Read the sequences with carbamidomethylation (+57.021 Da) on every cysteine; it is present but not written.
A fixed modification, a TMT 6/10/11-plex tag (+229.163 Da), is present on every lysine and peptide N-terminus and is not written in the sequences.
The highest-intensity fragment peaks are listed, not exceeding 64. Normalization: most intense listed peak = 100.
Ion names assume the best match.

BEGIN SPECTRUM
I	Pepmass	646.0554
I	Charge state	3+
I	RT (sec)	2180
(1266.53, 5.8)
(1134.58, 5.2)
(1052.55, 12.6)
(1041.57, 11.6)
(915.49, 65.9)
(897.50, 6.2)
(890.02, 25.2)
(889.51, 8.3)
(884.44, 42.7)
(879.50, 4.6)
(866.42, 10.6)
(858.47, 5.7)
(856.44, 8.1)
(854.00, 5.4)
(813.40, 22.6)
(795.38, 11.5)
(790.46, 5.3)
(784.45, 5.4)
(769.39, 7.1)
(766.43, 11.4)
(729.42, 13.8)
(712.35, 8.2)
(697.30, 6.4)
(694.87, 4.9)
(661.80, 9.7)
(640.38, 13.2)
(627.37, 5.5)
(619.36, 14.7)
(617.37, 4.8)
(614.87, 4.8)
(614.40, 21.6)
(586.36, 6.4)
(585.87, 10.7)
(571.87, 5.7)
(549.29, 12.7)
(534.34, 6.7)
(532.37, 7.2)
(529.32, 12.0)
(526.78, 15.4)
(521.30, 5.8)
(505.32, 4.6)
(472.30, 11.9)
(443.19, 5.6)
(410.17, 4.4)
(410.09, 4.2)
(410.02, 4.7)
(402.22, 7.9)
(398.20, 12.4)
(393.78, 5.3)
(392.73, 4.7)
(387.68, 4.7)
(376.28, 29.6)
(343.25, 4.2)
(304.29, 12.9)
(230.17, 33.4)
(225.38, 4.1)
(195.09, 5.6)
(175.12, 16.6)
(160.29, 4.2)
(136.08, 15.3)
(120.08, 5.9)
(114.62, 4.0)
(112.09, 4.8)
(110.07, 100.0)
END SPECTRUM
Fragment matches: imm F (120.08), cleaved tag (230.17), y1 (376.28), b4(2+) (472.30), y2 (505.32), b5(2+) (529.32), b6(2+) (585.87), y3 (619.36), p-NH3(3+) (640.38), y4 (766.43)
Peptide call: QKVENLFNEK [firm, 99%]
Chemical formula: C79[13C]12H149N18[15N]3O24
Calculated monoisotopic mass: 1935.1398 Da
Precursor mass error: +2.4 ppm
Intensity explained: 19%
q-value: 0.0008
Source protein: General transcription factor II-I (Gtf2i, Q5U2Y1)
Location: 716-725
Taxon: Rattus norvegicus
Residues the ladder does not order: Q1-E4
Further peaks fit a co-eluting peptide: GDFYTAHGEDALLAAR (3+, m/z 646.00): y1 (175.12), b2 (402.22), b3 (549.29), y6 (614.40), b4 (712.35), y7 (729.42), b5 (813.40), y8 (858.47), b6 (884.44), y9 (915.49), y10 (1052.55)

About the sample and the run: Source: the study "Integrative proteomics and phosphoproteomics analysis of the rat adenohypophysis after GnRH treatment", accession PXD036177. The analysed material came from Rattus norvegicus. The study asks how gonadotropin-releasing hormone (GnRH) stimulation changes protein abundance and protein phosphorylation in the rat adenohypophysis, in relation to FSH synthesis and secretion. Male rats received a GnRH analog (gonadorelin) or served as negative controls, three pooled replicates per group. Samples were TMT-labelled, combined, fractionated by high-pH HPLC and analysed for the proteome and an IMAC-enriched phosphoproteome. Sample conditions: material: adenohypophysis; multiplexed conditions: negative control and GnRH (gonadorelin) treated. The digesting enzyme was trypsin. Fragmentation by HCD; spectra measured on Q Exactive HF.